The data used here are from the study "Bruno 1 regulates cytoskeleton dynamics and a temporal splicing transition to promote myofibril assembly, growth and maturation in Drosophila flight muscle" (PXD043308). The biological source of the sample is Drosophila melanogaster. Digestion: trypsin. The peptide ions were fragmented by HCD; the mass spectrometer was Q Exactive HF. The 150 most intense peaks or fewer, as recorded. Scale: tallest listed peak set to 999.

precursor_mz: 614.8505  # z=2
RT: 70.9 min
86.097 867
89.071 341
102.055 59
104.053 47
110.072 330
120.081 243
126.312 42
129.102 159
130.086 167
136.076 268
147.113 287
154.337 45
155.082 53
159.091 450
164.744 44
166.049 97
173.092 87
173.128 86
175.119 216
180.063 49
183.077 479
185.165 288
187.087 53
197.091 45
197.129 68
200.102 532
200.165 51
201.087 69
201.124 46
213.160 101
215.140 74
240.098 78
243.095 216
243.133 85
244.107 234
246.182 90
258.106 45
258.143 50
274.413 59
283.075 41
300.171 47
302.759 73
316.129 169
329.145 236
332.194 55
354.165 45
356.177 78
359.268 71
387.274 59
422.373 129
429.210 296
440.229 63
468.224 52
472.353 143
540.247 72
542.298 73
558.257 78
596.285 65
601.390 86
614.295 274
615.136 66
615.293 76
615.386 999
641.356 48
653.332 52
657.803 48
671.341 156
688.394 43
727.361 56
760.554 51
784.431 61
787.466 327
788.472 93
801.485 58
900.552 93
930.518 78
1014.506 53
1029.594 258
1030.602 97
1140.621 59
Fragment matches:
- y1, 147.113
- y2, 246.182
- y3, 359.268
- y4, 472.353
- y5, 601.390
- y6, 787.466
- y7, 900.552
- y8, 1029.594
- b2, 200.102
- b3, 329.145
- y1-H2O, 129.102
- y1-NH3, 130.086
- y9-NH3, 1140.621
- b2-NH3, 183.077
- internal IV-CO, 185.165
- internal IV, 213.160
- internal EL-CO, 215.140
- internal QE-H2O, 240.098
- internal EL, 243.133
- internal QE, 258.106
- internal LW, 300.171
- internal WE, 316.129
- internal ELW, 429.210
- internal LWEL, 542.298
- internal ELWE, 558.257
- Imm-L/I, 86.097
- Imm-E, 102.055
- Imm-W, 159.091
- y6 isotope, 788.472
- y8 isotope, 1030.602
Possible sequences:
- AQELWELIVK (0.99)
Mods: none | Formula: C58H93N13O16 | Theoretical neutral mass: 1227.6863 Da | Intensity explained: 51% | Bonds covered: 8 of 9 | Residues the ladder does not order: A1-Q2